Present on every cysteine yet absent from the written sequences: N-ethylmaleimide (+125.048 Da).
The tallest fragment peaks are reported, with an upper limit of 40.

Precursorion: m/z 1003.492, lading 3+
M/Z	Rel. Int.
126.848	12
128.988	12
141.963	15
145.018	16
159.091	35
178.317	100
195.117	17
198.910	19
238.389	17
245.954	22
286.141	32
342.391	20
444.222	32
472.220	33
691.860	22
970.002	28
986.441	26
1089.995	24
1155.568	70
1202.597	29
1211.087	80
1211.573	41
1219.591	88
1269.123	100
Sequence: VDAWVQDQQGWTALHAAAYTGNVEHIK
Confidence: 60%
Alternative assignments: nothing close
Measured neutral mass: 3007.454 Da
Peak labels: 159.091 (W immonium), 286.141 (b3), 444.222 (a4), 472.220 (b4), 970.002 (y18²⁺), 1155.568 (y21²⁺), 1202.597 (y11), 1211.087 (y22-NH3²⁺), 1219.591 (y22²⁺), 1269.123 (y23²⁺)

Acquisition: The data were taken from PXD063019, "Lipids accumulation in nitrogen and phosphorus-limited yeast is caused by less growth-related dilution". The study's record names Yarrowia lipolytica and Rhodotorula toruloides. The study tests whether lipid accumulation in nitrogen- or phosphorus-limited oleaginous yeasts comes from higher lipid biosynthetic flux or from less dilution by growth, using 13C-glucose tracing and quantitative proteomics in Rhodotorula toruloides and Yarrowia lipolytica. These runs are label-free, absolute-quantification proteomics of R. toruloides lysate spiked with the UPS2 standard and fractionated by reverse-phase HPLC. Conditions of this sample: strain: IFO0880; material: cells; method: label-free data-dependent acquisition, Orbitrap Fusion Lumos. The proteins were cleaved with trypsin. Fragmentation by HCD.